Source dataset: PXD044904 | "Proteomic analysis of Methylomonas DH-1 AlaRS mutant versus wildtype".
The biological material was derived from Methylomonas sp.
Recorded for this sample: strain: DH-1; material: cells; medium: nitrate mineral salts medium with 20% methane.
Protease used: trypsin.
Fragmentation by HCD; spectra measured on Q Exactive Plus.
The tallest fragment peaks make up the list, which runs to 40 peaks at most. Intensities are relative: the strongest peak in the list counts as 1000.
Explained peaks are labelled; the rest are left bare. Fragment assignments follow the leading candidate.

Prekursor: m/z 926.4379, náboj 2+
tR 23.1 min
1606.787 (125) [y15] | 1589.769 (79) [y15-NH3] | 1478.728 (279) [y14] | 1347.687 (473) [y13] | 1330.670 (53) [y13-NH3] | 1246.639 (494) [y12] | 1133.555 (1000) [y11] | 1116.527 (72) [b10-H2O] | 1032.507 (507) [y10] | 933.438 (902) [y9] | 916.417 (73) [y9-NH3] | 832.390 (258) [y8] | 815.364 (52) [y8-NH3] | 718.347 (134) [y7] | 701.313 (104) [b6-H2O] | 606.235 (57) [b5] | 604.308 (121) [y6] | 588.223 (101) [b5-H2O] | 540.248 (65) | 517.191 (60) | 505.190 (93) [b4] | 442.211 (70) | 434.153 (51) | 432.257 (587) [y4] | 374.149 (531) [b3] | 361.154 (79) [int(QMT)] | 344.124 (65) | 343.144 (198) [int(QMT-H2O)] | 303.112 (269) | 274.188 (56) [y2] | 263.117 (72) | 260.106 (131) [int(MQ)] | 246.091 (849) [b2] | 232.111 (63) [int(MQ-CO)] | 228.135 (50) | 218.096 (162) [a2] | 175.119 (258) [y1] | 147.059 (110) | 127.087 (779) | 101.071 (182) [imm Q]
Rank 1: (carb)-AMQMTLTVTNNGDSAVR
Match confidence: 80%
Observed mass: 1850.861 Da